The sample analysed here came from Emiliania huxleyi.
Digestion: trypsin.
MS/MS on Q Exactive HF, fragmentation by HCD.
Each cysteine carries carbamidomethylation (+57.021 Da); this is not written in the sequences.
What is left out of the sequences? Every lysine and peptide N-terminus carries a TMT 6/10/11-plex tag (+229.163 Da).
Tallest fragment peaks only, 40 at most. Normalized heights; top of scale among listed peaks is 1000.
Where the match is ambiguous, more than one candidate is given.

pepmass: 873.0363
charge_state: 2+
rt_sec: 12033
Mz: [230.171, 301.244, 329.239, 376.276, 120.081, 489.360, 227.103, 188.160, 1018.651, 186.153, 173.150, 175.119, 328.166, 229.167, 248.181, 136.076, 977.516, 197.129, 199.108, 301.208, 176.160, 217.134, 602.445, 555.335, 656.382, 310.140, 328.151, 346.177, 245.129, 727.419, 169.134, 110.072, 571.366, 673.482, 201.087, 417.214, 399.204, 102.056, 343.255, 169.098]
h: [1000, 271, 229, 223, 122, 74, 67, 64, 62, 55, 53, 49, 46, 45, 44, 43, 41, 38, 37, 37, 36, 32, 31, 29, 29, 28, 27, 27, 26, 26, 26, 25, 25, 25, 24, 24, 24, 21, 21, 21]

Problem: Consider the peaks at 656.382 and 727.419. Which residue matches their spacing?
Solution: Observed 71.037, residue mass 71.037, matched to alanine (A).

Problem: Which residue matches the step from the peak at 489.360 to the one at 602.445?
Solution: For a gap of 113.085, the match is leucine or isoleucine (L/I), with residue mass 113.084.

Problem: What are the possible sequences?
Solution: VPETAPFTALIK
Confidence: 0.99
Alternatives: n/a

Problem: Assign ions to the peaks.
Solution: 102.056 [immonium E], 120.081 [immonium F], 230.171 [cleaved tag], 301.244 [a1], 310.140 [int PET-18], 328.151 [int PET], 328.166 [int PFT-18], 329.239 [b1], 346.177 [int PFT], 376.276 [y1], 417.214 [int TAPF], 489.360 [y2], 555.335 [b3], 602.445 [y3], 656.382 [b4], 673.482 [y4], 727.419 [b5], 1018.651 [y7]

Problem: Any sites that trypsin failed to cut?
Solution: No.

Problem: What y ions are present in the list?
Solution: y1, y2, y3, y4 and y7.

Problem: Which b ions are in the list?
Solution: b1, b3, b4 and b5.